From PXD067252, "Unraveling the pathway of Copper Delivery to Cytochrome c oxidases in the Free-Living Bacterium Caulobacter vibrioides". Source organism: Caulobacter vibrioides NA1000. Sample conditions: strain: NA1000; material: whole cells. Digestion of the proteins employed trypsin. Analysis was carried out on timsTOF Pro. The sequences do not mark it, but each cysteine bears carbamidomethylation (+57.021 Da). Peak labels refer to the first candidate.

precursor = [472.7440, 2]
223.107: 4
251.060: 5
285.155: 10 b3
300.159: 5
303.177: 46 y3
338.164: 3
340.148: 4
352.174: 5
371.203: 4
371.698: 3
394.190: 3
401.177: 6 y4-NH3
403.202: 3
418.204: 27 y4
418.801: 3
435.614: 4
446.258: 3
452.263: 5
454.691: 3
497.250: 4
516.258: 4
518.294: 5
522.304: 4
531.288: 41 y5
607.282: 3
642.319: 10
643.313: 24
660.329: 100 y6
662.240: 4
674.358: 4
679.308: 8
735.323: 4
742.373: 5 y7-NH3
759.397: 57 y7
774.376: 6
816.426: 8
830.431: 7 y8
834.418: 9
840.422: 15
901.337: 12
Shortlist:
* NAVELDGAR | 99%
PTMs: none; Chemical formula: C38H65N13O15; Theoretical neutral mass: 943.4723 Da; Bond coverage: 6 of 8; Protein's organism: Caulobacter vibrioides; Residues the ladder does not order: G7-R9